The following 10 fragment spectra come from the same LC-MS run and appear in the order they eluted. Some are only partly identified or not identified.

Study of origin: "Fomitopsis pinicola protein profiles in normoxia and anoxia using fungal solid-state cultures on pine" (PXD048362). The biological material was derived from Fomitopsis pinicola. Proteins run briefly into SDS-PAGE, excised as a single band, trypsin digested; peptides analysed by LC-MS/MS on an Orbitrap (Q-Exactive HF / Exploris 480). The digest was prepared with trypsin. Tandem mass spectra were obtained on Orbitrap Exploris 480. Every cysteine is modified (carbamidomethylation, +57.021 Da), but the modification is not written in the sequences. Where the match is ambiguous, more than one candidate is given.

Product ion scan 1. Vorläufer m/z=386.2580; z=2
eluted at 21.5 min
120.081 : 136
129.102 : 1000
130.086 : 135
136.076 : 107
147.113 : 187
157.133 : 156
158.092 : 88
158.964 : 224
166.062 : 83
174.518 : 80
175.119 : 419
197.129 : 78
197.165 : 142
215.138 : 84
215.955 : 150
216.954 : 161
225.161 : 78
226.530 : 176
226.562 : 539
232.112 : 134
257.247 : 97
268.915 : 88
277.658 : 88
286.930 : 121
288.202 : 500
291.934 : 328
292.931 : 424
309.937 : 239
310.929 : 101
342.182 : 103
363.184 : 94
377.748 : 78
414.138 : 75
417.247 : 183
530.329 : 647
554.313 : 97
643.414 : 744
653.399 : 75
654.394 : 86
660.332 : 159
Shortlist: no reliable match

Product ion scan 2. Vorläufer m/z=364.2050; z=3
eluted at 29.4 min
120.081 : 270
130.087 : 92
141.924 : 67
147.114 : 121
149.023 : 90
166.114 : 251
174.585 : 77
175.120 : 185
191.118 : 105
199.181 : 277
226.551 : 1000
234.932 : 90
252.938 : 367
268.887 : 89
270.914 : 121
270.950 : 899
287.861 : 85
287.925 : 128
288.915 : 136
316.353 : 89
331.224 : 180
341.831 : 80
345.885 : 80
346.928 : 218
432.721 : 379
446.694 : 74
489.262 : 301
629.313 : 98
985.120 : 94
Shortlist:
1) ILAFEADRR - 0.75
2) none of these - 0.25
Labelled peaks:
F immonium	120.081
y2²⁺	166.114
y1	175.120
a2	199.181
y2	331.224
y7²⁺	432.721
y8²⁺	489.262

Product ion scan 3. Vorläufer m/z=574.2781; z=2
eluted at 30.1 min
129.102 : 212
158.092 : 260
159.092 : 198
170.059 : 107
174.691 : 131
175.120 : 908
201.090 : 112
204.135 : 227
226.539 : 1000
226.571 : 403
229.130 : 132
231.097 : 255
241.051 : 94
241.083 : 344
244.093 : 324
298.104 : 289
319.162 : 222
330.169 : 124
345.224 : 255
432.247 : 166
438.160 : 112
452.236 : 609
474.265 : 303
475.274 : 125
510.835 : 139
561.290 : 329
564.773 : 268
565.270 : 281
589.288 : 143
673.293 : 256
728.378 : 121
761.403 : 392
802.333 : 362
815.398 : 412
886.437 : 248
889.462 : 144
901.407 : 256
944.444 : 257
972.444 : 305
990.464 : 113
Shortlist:
1) EEGASIEIDGK - 0.98
Modified residues: none
Theoretical neutral mass: 1146.5404 Da
Intensity explained: 27%
Order not shown by the fragments: G3-A4, S5-I6, G10-K11
Labelled peaks:
y1-H2O	129.102
y2	204.135
a2	231.097
b2-H2O	241.083
b3-H2O	298.104
y3	319.162
int(SIE)	330.169
y4	432.247
y5	561.290
precursor-H2O²⁺	565.270
y7	761.403
y9	889.462

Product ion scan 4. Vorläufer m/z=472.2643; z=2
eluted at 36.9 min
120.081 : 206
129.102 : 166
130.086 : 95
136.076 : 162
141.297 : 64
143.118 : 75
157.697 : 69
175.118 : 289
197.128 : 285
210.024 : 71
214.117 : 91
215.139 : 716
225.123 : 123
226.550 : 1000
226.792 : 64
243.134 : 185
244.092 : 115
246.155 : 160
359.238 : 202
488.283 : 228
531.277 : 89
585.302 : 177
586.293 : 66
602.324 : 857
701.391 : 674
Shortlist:
1) ELVNELAR - 0.99
Modified residues: none
Theoretical neutral mass: 942.5134 Da
Intensity explained: 61%
Order not shown by the fragments: E1-L2
Labelled peaks:
y1	175.118
int(VN)	214.117
a2	215.139
b2-H2O	225.123
b2	243.134
int(NE)	244.092
y2	246.155
y3	359.238
y4	488.283
y5-NH3	585.302
y5	602.324
y6	701.391

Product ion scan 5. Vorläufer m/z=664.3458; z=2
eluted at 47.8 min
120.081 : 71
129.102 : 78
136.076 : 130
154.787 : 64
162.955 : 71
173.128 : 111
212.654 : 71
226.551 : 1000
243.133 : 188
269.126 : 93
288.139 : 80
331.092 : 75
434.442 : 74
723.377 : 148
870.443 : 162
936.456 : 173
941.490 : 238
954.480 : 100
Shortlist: no peptide assigned

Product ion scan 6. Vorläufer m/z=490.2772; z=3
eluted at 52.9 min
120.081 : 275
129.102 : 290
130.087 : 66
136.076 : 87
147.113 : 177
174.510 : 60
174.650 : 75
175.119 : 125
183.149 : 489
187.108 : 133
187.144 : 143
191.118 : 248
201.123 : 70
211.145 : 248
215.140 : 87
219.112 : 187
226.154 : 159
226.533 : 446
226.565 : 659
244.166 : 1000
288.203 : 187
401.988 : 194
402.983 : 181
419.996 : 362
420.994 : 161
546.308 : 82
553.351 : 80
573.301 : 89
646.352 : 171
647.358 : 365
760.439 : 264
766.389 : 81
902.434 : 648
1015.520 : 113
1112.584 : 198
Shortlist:
1) IPIPVRDFTADPK - 0.90
Modified residues: none
Theoretical neutral mass: 1467.8086 Da
Intensity explained: 34%
Order not shown by the fragments: I1-P2, P4-D11
Labelled peaks:
F immonium	120.081
y1-H2O	129.102
y1-NH3	130.087
y1	147.113
a2	183.149
b2	211.145
y2-H2O	226.154
y2	244.166
y10²⁺	573.301

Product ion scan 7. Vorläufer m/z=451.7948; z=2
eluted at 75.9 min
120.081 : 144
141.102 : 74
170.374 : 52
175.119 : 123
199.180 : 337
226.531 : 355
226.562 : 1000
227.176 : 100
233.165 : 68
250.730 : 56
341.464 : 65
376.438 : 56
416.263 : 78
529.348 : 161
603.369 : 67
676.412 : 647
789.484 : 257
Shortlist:
1) ILFLQLR - 0.95
Modified residues: none
Theoretical neutral mass: 901.5749 Da
Intensity explained: 44%
Order not shown by the fragments: Q5-L6
Labelled peaks:
F immonium	120.081
y1	175.119
a2	199.180
b2	227.176
y3	416.263
y4	529.348
y5	676.412

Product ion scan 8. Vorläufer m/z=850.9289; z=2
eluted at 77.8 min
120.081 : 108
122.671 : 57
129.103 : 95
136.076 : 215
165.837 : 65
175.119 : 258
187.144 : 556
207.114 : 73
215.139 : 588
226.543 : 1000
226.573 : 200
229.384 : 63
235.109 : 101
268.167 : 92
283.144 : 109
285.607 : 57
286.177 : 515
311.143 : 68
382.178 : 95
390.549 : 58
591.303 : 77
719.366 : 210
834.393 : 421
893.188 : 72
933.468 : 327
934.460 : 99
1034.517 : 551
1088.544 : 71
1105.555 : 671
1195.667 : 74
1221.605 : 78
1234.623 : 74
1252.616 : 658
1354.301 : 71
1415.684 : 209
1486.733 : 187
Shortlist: unassigned

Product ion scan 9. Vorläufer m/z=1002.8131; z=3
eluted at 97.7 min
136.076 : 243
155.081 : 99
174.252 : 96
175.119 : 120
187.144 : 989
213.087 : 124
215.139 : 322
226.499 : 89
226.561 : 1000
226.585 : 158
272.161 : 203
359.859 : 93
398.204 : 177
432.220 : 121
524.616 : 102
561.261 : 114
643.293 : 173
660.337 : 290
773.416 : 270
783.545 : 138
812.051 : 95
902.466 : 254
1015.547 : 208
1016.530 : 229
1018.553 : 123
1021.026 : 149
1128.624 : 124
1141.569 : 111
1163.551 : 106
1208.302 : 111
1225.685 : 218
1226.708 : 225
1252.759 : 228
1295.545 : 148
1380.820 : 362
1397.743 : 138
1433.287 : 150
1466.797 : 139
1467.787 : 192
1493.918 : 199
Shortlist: none found

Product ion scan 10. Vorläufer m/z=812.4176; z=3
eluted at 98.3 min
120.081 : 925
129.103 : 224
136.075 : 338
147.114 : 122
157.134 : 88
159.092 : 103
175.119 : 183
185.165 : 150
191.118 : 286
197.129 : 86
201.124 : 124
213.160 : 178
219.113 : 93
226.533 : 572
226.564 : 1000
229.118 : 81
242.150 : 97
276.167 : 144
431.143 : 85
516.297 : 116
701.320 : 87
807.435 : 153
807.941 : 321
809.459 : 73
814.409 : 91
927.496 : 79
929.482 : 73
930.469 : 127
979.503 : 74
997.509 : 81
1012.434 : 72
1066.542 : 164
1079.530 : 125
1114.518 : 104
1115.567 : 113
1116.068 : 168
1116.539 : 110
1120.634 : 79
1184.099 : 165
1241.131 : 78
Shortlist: unassigned